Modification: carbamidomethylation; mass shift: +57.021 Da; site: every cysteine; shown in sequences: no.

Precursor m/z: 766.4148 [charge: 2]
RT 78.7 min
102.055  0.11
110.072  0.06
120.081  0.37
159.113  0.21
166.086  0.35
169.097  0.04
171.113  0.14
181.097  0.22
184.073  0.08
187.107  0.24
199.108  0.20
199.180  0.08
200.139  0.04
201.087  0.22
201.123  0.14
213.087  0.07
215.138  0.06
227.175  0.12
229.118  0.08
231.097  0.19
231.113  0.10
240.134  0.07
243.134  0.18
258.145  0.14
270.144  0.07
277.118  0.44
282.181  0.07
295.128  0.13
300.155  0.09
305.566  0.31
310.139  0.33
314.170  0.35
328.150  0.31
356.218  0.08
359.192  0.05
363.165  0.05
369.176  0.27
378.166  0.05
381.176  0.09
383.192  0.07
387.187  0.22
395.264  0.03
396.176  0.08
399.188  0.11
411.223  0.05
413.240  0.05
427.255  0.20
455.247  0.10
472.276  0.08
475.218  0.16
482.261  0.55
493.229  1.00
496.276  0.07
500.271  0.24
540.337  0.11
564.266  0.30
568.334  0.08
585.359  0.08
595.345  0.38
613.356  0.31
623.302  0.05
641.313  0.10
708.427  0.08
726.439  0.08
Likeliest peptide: SVAELLIIEAPTEF
Posterior probability: 0.99
Calculated mass: 1530.8181 Da; Precursor error: -2.0 ppm; Backbone bonds with an ion: 11 of 13; Protein: Titin (Ttn, A2ASS6); Protein's organism: Mus musculus; Termini: one end was not made by the enzyme; Order not fixed by the main ion series: S1-V2, I8-E9
Fragment matches: 102.06 immonium E, 120.08 immonium F, 159.11 a2, 166.09 y1, 169.10 b2-H2O, 171.11 int(VA), 181.10 int(PT-H2O), 187.11 b2, 199.11 int(PT), 199.18 int(LL-CO), 201.09 int(AE), 213.09 int(TE-H2O), 215.14 int(EL-CO), 227.18 int(LL), 231.10 int(TE), 240.13 b3-H2O, 243.13 int(EL), 258.15 b3, 270.14 int(APT), 277.12 y2-H2O, 295.13 y2, 300.16 int(VAE), 310.14 int(PTE-H2O), 314.17 int(AEL), 328.15 int(PTE), 356.22 int(ELL), 359.19 a4, 369.18 b4-H2O, 378.17 y3-H2O, 387.19 b4, 396.18 y3, 399.19 int(EAPT), 411.22 int(IEAP), 413.24 int(VAEL), 427.26 int(AELL), 472.28 a5, 475.22 y4-H2O, 482.26 b5-H2O, 493.23 y4, 500.27 b5, 564.27 y5, 585.36 a6, 595.35 b6-H2O, 613.36 b6, 708.43 b7-H2O, 726.44 b7

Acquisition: Species sampled: Mus musculus. Experimental condition: treatment: pulsed SILAC heavy lysine diet. Proteins were digested with trypsin. Fragmented using HCD.